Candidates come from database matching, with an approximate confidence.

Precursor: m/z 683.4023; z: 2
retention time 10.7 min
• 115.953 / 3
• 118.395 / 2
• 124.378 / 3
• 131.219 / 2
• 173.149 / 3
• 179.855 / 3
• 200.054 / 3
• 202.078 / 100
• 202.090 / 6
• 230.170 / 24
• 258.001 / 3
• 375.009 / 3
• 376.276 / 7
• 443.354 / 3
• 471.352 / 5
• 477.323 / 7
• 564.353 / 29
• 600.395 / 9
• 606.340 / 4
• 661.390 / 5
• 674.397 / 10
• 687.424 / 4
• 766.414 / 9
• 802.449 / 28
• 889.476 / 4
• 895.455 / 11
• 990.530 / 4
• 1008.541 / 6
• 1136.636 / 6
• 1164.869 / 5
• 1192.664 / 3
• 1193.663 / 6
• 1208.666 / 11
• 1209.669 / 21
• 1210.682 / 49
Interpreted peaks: y1 (376.276), y2 (477.323), y3 (564.353), y5 (766.414), y6 (895.455), y7 (1008.541), b2 (471.352), b3 (600.395), b4 (687.424), b5 (802.449), b6 (889.476), b7 (990.530), a2 (443.354), p-18^2+ (674.397), cleaved tag (230.170)
Suggested sequence: K[TMT6plex]IESDSTK[TMT6plex], more likely than not, 70%; else [TMT6plex]-KIESDSTK[TMT6plex], less likely, 25%
Precursor neutral mass: 1364.790 Da

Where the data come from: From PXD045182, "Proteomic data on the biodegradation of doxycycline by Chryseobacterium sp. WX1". Organism: Chryseobacterium sp. P567. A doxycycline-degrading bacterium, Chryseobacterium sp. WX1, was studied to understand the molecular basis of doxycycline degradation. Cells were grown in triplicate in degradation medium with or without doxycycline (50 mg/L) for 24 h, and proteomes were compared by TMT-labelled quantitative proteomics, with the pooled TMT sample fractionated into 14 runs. Recorded for this sample: strain: WX1; material: cells; time: 24 h; medium: doxycycline degradation medium. Cleavage enzyme: trypsin. Spectra were acquired by HCD fragmentation; the instrument was Orbitrap Exploris 480.